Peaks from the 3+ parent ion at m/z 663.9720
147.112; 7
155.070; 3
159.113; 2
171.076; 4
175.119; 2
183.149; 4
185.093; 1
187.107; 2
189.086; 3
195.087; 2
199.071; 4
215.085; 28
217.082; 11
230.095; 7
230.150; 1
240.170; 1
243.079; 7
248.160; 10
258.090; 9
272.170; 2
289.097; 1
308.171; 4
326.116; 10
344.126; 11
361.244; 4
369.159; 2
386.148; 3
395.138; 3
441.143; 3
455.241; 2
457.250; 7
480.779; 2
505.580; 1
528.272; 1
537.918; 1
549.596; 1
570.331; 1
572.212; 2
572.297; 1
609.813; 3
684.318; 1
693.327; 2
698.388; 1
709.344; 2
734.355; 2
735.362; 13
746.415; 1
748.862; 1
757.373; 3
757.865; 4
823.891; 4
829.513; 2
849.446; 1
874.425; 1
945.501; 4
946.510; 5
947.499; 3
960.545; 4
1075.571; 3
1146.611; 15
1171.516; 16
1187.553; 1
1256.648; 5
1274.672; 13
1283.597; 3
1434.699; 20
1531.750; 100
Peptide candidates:
1. C[+39.9949]VTDPC[+57.0215]QADTIRNDITK (prob. 0.75)
Neutral mass: 1988.894 Da
Ion assignments: y1 (147.112); int. TD-28 (189.086); int. TD-18 (199.071); a2 (215.085); int. TD (217.082); int. PC[+57.0215]-28 (230.095); y2-18 (230.150); b2 (243.079); y2 (248.160); int. PC[+57.0215] (258.090); int. C[+57.0215]Q (289.097); b3-18 (326.116); b3 (344.126); y3 (361.244); int. PC[+57.0215]Q (386.148); b4-18 (441.143); y8(2+) (480.779); y14(3+) (549.596); int. PC[+57.0215]QAD (572.212); y5-18 (572.297); y12-17(2+) (709.344); y6 (746.415); y13-18(2+) (757.373); y13-17(2+) (757.865); y14(2+) (823.891); y15(2+) (874.425); y8 (960.545); y9 (1075.571); y10 (1146.611); y11-18 (1256.648); y11 (1274.672); y12 (1434.699); y13 (1531.750)

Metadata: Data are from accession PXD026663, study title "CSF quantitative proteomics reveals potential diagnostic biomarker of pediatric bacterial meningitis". Derived from Homo sapiens. Conditions of this sample: material: cerebrospinal fluid. Proteins were subjected to digestion with trypsin. Acquisition instrument: Q Exactive. These are deconvoluted peaks, so an ion of higher charge, the precursor included, can appear at its 1+ m/z.